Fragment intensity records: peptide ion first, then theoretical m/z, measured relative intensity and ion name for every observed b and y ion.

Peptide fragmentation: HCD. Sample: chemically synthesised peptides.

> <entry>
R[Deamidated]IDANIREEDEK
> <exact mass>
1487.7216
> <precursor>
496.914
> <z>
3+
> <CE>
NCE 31
MZ & height & assignment \\
609.7835 & 999 & y10^2+ \\
276.1554 & 270 & y2 \\
552.2700 & 240 & y9^2+ \\
666.3255 & 160 & y11^2+ \\
147.1128 & 90 & y1 \\
516.7515 & 40 & y8^2+ \\
391.1823 & 20 & y3 \\
459.7300 & 20 & y7^2+ \\
520.2249 & 10 & y4 \\
805.3687 & 10 & y6 \\
1032.4956 & 10 & y8 \\

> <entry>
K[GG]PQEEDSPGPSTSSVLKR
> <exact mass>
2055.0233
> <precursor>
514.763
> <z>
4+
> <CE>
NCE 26
MZ & height & assignment \\
564.8222 & 999 & y11^2+ \\
376.8839 & 649 & y11^3+ \\
516.2958 & 440 & y10^2+ \\
487.7851 & 340 & y9^2+ \\
928.4007 & 200 & b7 \\
608.3383 & 140 & y12^2+ \\
464.7040 & 110 & b7^2+ \\
841.3687 & 110 & b6 \\
665.8517 & 100 & y13^2+ \\
325.5258 & 80 & y9^3+ \\
421.1880 & 80 & b6^2+ \\
597.2991 & 80 & b4 \\
405.8946 & 60 & y12^3+ \\
726.3417 & 60 & b5 \\
340.1979 & 50 & b2 \\
468.2565 & 40 & b3 \\
877.5101 & 40 & y8 \\
416.2980 & 30 & y3 \\
541.7411 & 30 & b9^2+ \\
689.4304 & 30 & y6 \\
790.4781 & 30 & y7 \\
175.1190 & 20 & y1 \\
363.6745 & 20 & b5^2+ \\
439.2587 & 20 & y8^2+ \\
513.2303 & 20 & b8^2+ \\
602.3984 & 20 & y5 \\
730.3730 & 20 & y14^2+ \\
1031.5844 & 20 & y10 \\
303.2139 & 10 & y2 \\
395.7427 & 10 & y7^2+ \\
605.3024 & 10 & y17^3+ \\
974.5629 & 10 & y9 \\
1082.4749 & 10 & b9 \\

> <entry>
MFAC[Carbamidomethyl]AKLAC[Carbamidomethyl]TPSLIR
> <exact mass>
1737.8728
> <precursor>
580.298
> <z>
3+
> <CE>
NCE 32
MZ & height & assignment \\
585.3719 & 999 & y5 \\
730.8892 & 869 & y13^2+ \\
917.4873 & 719 & y8 \\
1030.5714 & 539 & y9 \\
804.4235 & 420 & y14^2+ \\
846.4502 & 400 & y7 \\
279.1162 & 390 & b2 \\
695.3707 & 380 & y12^2+ \\
579.8368 & 260 & y10^2+ \\
686.4196 & 260 & y6 \\
615.3553 & 240 & y11^2+ \\
293.1896 & 230 & y5^2+ \\
175.1190 & 180 & y1 \\
488.3191 & 160 & y4 \\
350.1533 & 140 & b3 \\
1158.6664 & 120 & y10 \\
1229.7035 & 90 & y11 \\
401.2871 & 50 & y3 \\
288.2030 & 40 & y2 \\
893.4372 & 40 & b8 \\
581.2211 & 30 & b5 \\
822.4001 & 30 & b7 \\
343.7134 & 20 & y6^2+ \\
510.1839 & 20 & b4 \\
1053.4679 & 10 & b9 \\
1389.7341 & 10 & y12 \\

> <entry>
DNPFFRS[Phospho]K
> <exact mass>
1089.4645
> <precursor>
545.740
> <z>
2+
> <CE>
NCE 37
MZ & height & assignment \\
147.1128 & 999 & y1 \\
230.0771 & 639 & b2 \\
861.4019 & 260 & y6 \\
327.1299 & 100 & b3 \\
617.2807 & 80 & y4 \\

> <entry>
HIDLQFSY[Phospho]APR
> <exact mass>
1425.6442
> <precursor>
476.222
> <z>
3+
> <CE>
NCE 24
MZ & height & assignment \\
673.2705 & 999 & y5 \\
607.3198 & 839 & b5 \\
820.3389 & 759 & y6 \\
586.2385 & 569 & y4 \\
479.2613 & 509 & b4 \\
337.1389 & 440 & y5^2+ \\
410.6731 & 350 & y6^2+ \\
366.1772 & 190 & b3 \\
343.2088 & 170 & y3 \\
754.3882 & 170 & b6 \\
272.1717 & 130 & y2 \\
251.1503 & 110 & b2 \\
304.1635 & 110 & b5^2+ \\
421.2138 & 40 & b7^2+ \\
175.1190 & 30 & y1 \\
377.6978 & 20 & b6^2+ \\

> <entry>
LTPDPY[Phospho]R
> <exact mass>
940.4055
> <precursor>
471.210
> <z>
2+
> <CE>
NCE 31
MZ & height & assignment \\
515.2014 & 999 & y3 \\
364.1442 & 659 & y5^2+ \\
727.2811 & 400 & y5 \\
630.2283 & 180 & y4 \\
215.1390 & 130 & b2 \\
175.1190 & 40 & y1 \\
414.6680 & 30 & y6^2+ \\

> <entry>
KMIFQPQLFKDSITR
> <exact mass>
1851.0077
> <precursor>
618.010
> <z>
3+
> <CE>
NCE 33
MZ & height & assignment \\
602.8379 & 999 & y10^2+ \\
1204.6685 & 541 & y10 \\
591.3097 & 411 & y5 \\
866.4730 & 388 & y7 \\
476.2827 & 353 & y4 \\
796.9434 & 329 & y13^2+ \\
719.4046 & 306 & y6 \\
740.4014 & 259 & y12^2+ \\
862.4636 & 235 & y14^2+ \\
648.3538 & 200 & b5 \\
979.5571 & 200 & y8 \\
175.1190 & 106 & y1 \\
260.1427 & 106 & b2 \\
373.2268 & 106 & b3 \\
873.4651 & 94 & b7 \\
276.1666 & 71 & y2 \\
360.2060 & 71 & y6^2+ \\
433.7402 & 71 & y7^2+ \\
520.2952 & 71 & b4 \\
1107.6157 & 59 & y9 \\
666.8671 & 47 & y11^2+ \\
986.5492 & 47 & b8 \\
490.2822 & 35 & y8^2+ \\
554.3115 & 35 & y9^2+ \\
745.4066 & 35 & b6 \\
788.9315 & 35 & b13^2+ \\
1332.7271 & 35 & y11 \\
324.6805 & 24 & b5^2+ \\
437.2362 & 24 & b7^2+ \\
732.3894 & 24 & b12^2+ \\
1133.6176 & 24 & b9 \\
1479.7954 & 24 & y12 \\

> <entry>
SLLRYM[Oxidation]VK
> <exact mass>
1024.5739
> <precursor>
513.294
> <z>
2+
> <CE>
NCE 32
MZ & height & assignment \\
147.1128 & 999 & y1 \\
780.4073 & 709 & b6 \\
825.4651 & 539 & y6 \\
201.1234 & 509 & b2 \\
879.4757 & 460 & b7 \\
246.1812 & 280 & y2 \\
633.3719 & 270 & b5 \\
390.7073 & 220 & b6^2+ \\
470.3085 & 220 & b4 \\
712.3810 & 160 & y5 \\
469.7782 & 150 & y7^2+ \\
413.2362 & 140 & y6^2+ \\
556.2800 & 130 & y4 \\
393.2166 & 30 & y3 \\

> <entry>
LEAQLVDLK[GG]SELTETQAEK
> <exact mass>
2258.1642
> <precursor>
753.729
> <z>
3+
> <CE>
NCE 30
MZ & height & assignment \\
243.1339 & 999 & b2 \\
1135.5477 & 829 & y10 \\
806.3890 & 639 & y7 \\
919.4731 & 460 & y8 \\
705.3414 & 300 & y6 \\
314.1711 & 290 & b3 \\
576.2988 & 290 & y5 \\
803.4020 & 260 & y13^2+ \\
442.2296 & 240 & b4 \\
1048.5157 & 240 & y9 \\
852.9362 & 230 & y14^2+ \\
1009.0261 & 220 & y17^2+ \\
689.3464 & 200 & y11^2+ \\
347.1925 & 190 & y3 \\
909.4782 & 190 & y15^2+ \\
147.1128 & 150 & y1 \\
555.3137 & 150 & b5 \\
745.8885 & 140 & y12^2+ \\
1377.6857 & 140 & y11 \\
882.4931 & 130 & b8 \\
475.2511 & 120 & y4 \\
276.1554 & 100 & y2 \\
1605.7966 & 100 & y13 \\
654.3821 & 90 & b6 \\
769.4091 & 90 & b7 \\
1073.5474 & 70 & y18^2+ \\
973.5074 & 60 & y16^2+ \\
1490.7697 & 50 & y12 \\
1704.8650 & 30 & y14 \\

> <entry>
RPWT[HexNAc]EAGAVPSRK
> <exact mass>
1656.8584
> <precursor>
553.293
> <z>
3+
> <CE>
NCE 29
MZ & height & assignment \\
487.2987 & 999 & y4 \\
244.1530 & 230 & y4^2+ \\
1072.5059 & 150 & b8 \\
714.4257 & 120 & y7 \\
586.3671 & 110 & y5 \\
254.1611 & 100 & b2 \\
785.4628 & 90 & y8 \\
293.6872 & 60 & y5^2+ \\
393.2350 & 60 & y8^2+ \\
657.4042 & 50 & y6 \\
1171.5742 & 40 & b9 \\
390.2459 & 30 & y3 \\
357.7165 & 20 & y7^2+ \\
147.1128 & 10 & y1 \\